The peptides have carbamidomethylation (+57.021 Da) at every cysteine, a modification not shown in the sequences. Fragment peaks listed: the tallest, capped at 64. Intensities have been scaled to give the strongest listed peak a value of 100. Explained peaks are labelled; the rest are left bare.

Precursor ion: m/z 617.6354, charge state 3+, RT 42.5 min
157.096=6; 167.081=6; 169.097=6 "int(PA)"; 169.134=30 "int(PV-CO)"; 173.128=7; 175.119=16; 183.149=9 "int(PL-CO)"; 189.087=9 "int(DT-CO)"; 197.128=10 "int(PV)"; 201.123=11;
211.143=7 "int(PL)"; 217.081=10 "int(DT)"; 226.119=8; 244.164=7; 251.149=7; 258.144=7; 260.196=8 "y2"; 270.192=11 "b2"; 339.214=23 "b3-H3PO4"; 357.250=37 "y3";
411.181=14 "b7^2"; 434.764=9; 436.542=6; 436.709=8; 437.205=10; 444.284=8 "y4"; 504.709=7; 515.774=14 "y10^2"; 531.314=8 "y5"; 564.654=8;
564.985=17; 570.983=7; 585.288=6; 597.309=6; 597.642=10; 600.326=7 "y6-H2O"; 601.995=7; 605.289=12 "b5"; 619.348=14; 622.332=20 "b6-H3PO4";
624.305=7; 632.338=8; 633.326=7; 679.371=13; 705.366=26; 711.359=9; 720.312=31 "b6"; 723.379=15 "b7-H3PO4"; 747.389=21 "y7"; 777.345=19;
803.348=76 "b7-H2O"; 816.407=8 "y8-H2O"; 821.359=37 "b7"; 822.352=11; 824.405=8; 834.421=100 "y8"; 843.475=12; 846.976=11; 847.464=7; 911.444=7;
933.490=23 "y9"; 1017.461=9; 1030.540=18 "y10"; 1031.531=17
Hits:
  RIS[Phospho]PADTPVSESSSPLK: 99%
PTMs: phosphorylation on S3 | Chemical formula: C75H128N21O31P | Theoretical neutral mass: 1849.8823 Da | Error: +1.1 ppm | Matched intensity: 61% | Protein match: T-box brain protein 1 (Tbr1, Q64336) | Position in protein: 638-654 | Neutral mass: 1849.884 Da

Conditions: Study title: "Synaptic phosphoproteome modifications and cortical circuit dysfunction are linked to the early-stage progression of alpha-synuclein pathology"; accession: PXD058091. Derived from Mus musculus. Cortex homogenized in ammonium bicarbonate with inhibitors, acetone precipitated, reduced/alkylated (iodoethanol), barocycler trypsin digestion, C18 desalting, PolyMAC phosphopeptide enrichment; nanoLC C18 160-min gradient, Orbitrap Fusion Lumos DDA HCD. Sample conditions: strain: C57; material: sensorimotor cortex homogenate; treatment: monomeric alpha-synuclein (control); time: 3 months post-injection; extract: phosphopeptide enrichment (PolyMAC). Cleaved with trypsin. The measurements used Orbitrap Fusion Lumos as the mass spectrometer and HCD for fragmentation.